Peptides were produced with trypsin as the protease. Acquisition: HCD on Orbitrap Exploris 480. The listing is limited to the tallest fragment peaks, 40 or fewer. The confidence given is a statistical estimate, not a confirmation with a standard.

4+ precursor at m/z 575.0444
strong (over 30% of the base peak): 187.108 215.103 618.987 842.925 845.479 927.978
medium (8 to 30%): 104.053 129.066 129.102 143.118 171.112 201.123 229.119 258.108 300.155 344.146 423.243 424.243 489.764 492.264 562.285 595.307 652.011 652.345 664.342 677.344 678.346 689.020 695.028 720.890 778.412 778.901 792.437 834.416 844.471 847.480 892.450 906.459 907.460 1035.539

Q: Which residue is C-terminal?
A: R, that is, arginine.

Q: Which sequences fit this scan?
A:
1. DVEVAVEDISKETRHDLWR: 99%

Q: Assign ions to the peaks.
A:
* 187.108 = a2
* 842.925 = y13²⁺
* 927.978 = y15²⁺
* 618.987 = y15³⁺
* 215.103 = b2
* 201.123 = int IS
* 595.307 = y14³⁺
* 171.112 = int VA
* 143.118 = int VA-CO
* 344.146 = b3
* 562.285 = y13³⁺
* 664.342 = y10²⁺
* 720.890 = y11²⁺
* 652.345 = y16³⁺+i
* 229.119 = int VE
* 492.264 = y7²⁺
* 300.155 = int EVA
* 652.011 = y16³⁺
* 695.028 = y17³⁺
* 834.416 = y13-NH3²⁺